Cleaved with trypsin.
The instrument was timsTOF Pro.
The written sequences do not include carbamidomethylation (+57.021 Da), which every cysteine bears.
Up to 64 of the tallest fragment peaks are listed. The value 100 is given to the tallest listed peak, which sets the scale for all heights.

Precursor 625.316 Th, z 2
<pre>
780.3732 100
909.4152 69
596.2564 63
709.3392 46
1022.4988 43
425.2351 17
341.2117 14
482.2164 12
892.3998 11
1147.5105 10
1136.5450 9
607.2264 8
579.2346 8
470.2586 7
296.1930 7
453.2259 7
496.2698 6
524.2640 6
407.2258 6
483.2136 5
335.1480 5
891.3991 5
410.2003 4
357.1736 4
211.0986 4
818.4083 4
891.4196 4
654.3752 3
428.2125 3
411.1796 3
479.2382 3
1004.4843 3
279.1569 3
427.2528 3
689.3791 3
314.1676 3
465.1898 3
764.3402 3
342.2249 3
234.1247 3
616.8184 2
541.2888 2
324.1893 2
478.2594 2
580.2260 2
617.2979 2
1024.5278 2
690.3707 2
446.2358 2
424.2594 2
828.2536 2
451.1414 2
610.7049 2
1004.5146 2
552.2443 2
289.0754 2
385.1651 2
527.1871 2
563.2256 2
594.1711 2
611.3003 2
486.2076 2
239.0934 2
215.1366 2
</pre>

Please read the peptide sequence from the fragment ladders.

The precursor ion (m/z 625.316, charge 2+) has a neutral mass of 1248.617 Da.

Beginning at water plus a proton (19.018), read the y ions from the C-terminus:
y2 335.1480: +316.1302 = a gap that may be C(+57.02) + R (this step gives no order)
y3 482.2164: +147.0684 = F
y4 596.2564: +114.0400 = N
y5 709.3392: +113.0828 = L/I
y6 780.3732: +71.0340 = A
y7 909.4152: +129.0420 = E
y8 1022.4988: +113.0836 = L/I
y9 1136.5450: +114.0462 = N
From the last y ion to the intact peptide (MH+): 113.08 = L/I

b series, read from the N-terminus, starting from a proton (1.007):
b(n) 341.2117: +340.2044 = a gap that this step does not resolve
b(n) 470.2586: +129.0469 = E
b(n) 541.2888: +71.0302 = A
b(n) 654.3752: +113.0864 = L/I

So far the sequence reads LNLEALNF[316.1302], with masses in place of the unread parts. Read L as L or I.

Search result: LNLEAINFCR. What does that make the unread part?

C[Carbamidomethyl]R weighs 316.132, for the gap of 316.1302.
Calculated mass 1248.628 Da; observed 1248.617 Da.

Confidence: 99%
Fragment matches: 314.1676 LEA internal; 324.1893 b(3)-17; 335.1480 y(2); 341.2117 b(3); 357.1736 NLE internal; 427.2528 LEAI internal; 428.2125 NLEA internal; 446.2358 AINF internal; 453.2259 b(4)-17; 465.1898 y(3)-17; 470.2586 b(4); 482.2164 y(3); 524.2640 b(5)-17; 541.2888 b(5); 579.2346 y(4)-17; 596.2564 y(4); 654.3752 b(6); 709.3392 y(5); 780.3732 y(6); 891.4196 y(7)-18; 892.3998 y(7)-17; 909.4152 y(7); 1004.4843 y(8)-18; 1022.4988 y(8); 1136.5450 y(9)